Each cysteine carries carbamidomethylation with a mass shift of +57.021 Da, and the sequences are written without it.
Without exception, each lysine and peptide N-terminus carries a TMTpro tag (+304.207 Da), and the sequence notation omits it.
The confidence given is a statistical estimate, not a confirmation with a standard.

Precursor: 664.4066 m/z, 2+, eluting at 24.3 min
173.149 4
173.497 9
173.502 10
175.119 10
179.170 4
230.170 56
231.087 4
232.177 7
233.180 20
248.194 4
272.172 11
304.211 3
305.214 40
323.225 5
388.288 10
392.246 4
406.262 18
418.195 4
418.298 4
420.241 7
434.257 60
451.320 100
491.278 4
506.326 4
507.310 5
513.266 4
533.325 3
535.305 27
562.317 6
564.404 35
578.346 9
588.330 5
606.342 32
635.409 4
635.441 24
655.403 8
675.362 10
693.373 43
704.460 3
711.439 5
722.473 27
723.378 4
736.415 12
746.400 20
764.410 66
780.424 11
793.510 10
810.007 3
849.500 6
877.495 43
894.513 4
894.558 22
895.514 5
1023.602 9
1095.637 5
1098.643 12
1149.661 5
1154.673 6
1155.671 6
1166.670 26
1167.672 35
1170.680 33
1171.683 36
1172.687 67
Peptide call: ETASAIK [0.99]
Modifications: only the fixed ones; Share of listed intensity explained: 57%; Cleavages seen: 6 of 6; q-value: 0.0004; Protein: Hyccin PI4KA lipid kinase complex subunit 2 (Hycc2, A0ABK0LQQ4); Species: Rattus norvegicus
Fragment matches:
y1 451.320
y2 564.404
y3 635.441
y4 722.473
y5 793.510
y6 894.558
b1 434.257
b2 535.305
b3 606.342
b4 693.373
b5 764.410
b6 877.495
y4-H2O 704.460
b3-H2O 588.330
b4-H2O 675.362
b5-H2O 746.400
a1 406.262
a2 507.310
a3 578.346
a5 736.415
a6 849.500
p-H2O++ 655.403
tag ion 305.214

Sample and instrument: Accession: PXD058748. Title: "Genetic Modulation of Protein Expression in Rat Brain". The sample is from Rattus norvegicus. Sample conditions: material: whole brain. The peptides come from proteins digested with trypsin. Peptides were fragmented with HCD and the spectra were recorded on Orbitrap Fusion.